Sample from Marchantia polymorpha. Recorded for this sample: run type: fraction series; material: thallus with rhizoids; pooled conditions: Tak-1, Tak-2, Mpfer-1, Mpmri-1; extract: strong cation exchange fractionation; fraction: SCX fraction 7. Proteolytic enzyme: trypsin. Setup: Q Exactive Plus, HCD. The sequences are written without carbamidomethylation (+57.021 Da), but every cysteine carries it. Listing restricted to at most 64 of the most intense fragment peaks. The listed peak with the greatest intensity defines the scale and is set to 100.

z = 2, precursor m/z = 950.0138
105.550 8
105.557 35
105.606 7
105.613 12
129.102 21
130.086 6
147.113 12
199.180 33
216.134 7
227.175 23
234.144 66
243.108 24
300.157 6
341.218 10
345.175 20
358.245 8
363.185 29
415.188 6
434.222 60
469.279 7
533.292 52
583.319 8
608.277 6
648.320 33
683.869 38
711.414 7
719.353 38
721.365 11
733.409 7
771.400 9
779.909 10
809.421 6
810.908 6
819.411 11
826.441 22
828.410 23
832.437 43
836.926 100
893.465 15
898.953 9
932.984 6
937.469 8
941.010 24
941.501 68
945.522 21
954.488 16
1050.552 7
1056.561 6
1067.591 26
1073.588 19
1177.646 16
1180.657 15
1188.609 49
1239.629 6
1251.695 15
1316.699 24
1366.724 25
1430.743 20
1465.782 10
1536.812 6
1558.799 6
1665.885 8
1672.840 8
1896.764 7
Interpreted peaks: 129.102 = y1-18; 130.086 = y1-17; 147.113 = y1; 199.180 = a2; 216.134 = y2-18; 227.175 = b2; 234.144 = y2; 243.108 = int NQ; 341.218 = b3; 345.175 = y3-18; 363.185 = y3; 434.222 = y4; 469.279 = b4; 533.292 = y5; 583.319 = b5; 648.320 = y6; 683.869 = b12^2; 711.414 = b6; 719.353 = y7; 733.409 = b13^2; 771.400 = y14-17^2; 779.909 = y14^2; 809.421 = b7-17; 826.441 = b7; 828.410 = y15-17^2; 832.437 = y8; 836.926 = y15^2; 893.465 = y16^2; 937.469 = b8-17; 941.010 = precursor-18^2; 941.501 = precursor-17^2; 945.522 = y9; 954.488 = b8; 1050.552 = b9-17; 1056.561 = y10-17; 1067.591 = b9; 1073.588 = y10; 1180.657 = b10; 1188.609 = y11; 1251.695 = b11; 1316.699 = y12; 1366.724 = b12; 1430.743 = y13; 1465.782 = b13; 1536.812 = b14; 1558.799 = y14; 1665.885 = b15; 1672.840 = y15
Hits:
- LINQNKDQILADVAESK, 99%
Modified residues: none
Molecular formula: C81H139N23O29
Monoisotopic mass: 1898.0109 Da
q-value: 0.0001